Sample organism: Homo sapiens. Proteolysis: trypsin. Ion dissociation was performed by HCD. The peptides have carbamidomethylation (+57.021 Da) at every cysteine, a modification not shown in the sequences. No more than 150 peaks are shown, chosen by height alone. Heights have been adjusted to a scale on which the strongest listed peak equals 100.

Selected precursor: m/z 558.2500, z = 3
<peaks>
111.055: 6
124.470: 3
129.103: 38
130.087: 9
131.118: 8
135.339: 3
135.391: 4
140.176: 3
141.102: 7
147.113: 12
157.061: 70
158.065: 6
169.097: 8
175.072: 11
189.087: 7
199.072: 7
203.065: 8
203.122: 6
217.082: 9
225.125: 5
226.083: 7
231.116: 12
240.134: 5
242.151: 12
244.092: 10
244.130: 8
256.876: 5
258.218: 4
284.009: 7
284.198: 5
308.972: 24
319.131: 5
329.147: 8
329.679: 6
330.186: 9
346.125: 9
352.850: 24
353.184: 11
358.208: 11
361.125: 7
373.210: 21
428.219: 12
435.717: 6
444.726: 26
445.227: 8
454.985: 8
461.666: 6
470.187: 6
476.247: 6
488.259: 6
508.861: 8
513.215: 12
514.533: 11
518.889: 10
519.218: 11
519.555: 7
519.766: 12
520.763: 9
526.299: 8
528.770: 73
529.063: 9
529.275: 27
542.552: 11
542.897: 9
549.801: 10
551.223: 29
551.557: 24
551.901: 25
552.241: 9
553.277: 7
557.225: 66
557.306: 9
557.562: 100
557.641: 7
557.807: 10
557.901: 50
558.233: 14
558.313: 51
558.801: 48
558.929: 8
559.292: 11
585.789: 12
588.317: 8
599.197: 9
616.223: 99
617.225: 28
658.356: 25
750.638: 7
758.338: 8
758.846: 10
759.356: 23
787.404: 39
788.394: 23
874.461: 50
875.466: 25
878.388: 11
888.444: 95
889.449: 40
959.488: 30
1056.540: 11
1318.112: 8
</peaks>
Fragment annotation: 147.113 [y1 +K], 373.210 [y3 +PE], 658.356 [y5 +ER], 329.679 [y5++], 787.404 [y6 +E], 888.444 [y7 +T], 444.726 [y7++], 959.488 [y8 +A], 1056.540 [y9 +P], 528.770 [y9++], 585.789 [y10++ +N], 758.338 [y13++ +SEE], 129.103 [y1-H2O], 130.087 [y1-NH3], 435.717 [y7-H2O++], 519.766 [y9-H2O++], 599.197 [b5-H2O], 217.082 [a2], 346.125 [a3], 470.187 [internal EENP], 445.227 [y7++ 13C], 529.275 [y9++ 13C], 758.846 [y13++ 13C], 889.449 [y7 13C]
Call: [+42.0106]-DSEENPATEERPEK
Conf.: 0.90
Competing matches: none
Modifications: acetylation on the N-terminus; Chemical formula: C67H105N19O31; Matched intensity: 30%; Bonds covered: 9 of 13; Protein match: Syntaxin-18 (STX18, Q9P2W9); Location: 193-206; Precursor neutral mass: 1671.728 Da; Residues whose order the peaks leave open: S2-E4, E10-R11, P12-E13